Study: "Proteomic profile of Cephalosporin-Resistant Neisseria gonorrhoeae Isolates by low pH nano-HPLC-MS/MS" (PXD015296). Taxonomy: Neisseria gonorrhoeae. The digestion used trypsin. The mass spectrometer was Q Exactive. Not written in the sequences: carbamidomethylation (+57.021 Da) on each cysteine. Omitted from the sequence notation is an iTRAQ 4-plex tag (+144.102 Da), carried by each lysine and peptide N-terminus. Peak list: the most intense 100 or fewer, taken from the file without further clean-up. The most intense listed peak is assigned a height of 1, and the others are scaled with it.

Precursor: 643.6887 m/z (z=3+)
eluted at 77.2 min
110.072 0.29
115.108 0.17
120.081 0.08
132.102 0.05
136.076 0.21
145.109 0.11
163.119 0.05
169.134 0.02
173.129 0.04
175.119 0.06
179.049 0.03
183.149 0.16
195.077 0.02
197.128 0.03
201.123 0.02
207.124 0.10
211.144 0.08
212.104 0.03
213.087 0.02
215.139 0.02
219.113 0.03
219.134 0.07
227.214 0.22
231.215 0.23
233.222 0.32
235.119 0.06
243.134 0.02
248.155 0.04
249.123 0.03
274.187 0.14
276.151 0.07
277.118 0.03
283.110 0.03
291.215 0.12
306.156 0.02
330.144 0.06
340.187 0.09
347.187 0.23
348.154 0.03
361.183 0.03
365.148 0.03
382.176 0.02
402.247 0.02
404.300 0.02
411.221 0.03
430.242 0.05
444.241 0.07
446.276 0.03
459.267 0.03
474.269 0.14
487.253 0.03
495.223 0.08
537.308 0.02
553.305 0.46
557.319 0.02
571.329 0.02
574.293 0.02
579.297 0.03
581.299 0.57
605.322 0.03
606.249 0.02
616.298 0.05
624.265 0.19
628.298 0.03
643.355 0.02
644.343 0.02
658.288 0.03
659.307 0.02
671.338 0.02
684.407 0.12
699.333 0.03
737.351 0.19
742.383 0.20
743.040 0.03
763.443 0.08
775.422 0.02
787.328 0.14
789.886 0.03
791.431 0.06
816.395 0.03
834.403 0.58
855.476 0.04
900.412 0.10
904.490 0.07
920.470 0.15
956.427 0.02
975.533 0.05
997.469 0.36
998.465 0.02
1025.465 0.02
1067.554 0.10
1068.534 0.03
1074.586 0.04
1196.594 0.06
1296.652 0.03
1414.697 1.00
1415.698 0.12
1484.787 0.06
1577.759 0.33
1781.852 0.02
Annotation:
115.108 → reporter ion
136.076 → imm Y
145.109 → whole tag
175.119 → y(1)
274.187 → y(2)
361.183 → b(2)
444.241 → y(8)-NH3++
446.276 → a(3)
474.269 → b(3)
553.305 → b(4)-H2O
557.319 → y(16)+++
571.329 → b(4)
684.407 → y(6)
742.383 → b(6)
855.476 → b(7)
904.490 → y(8)
975.533 → y(9)
1074.586 → y(10)
Best candidate: DTLPNGIVAGYPVVDVR
Confidence in the match: almost certain
Chemical formula: C84[13C]3H141N22[15N]O26 | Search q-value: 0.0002 | Protein's organism: Neisseria gonorrhoeae | Observed mass: 1928.044 Da